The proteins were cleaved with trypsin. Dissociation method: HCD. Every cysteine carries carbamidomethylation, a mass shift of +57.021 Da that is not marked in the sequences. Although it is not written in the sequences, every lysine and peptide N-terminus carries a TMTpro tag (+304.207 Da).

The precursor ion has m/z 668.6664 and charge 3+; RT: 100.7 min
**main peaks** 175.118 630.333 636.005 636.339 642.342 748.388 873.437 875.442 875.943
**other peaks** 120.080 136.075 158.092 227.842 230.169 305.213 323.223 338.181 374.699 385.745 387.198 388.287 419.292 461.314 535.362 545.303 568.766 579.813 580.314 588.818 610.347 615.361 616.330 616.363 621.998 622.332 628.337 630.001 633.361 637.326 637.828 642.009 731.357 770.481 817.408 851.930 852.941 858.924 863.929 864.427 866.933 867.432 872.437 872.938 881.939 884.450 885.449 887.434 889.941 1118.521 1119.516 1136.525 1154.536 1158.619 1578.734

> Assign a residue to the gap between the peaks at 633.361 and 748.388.
For a gap of 115.027, the match is aspartate (D), with residue mass 115.027.

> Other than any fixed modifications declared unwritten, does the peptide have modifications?
Yes. Modification entry: phosphorylation on S5.

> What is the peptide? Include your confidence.
  RGDDS[Phospho]FGDKYR (firm, 99%)

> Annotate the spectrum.
- 175.118: y1
- 338.181: y2
- 770.481: y3
- 385.745: y3(2+)
- 545.303: y6(2+)
- 461.314: b1
- 633.361: b3
- 748.388: b4
- 374.699: b4(2+)
- 158.092: y1-17
- 1158.619: y7-98
- 579.813: y7-98(2+)
- 637.326: y8-98(2+)
- 616.330: b3-17
- 731.357: b4-17
- 817.408: b5-98
- 1136.525: b8-98
- 568.766: b8-98(2+)
- 636.005: precursor-98(3+)
- 120.080: immonium F
- 136.075: immonium Y
- 305.213: intact tag
- 580.314: y7-98(2+) 13C
- 637.828: y8-98(2+) 13C

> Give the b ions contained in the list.
b1, b3 and b4.

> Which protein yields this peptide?
Eukaryotic translation initiation factor 4B (EIF4B, P23588), residues 215 to 225.

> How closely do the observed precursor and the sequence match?
By calculation the m/z is 668.6659, which means an error of +0.7 ppm.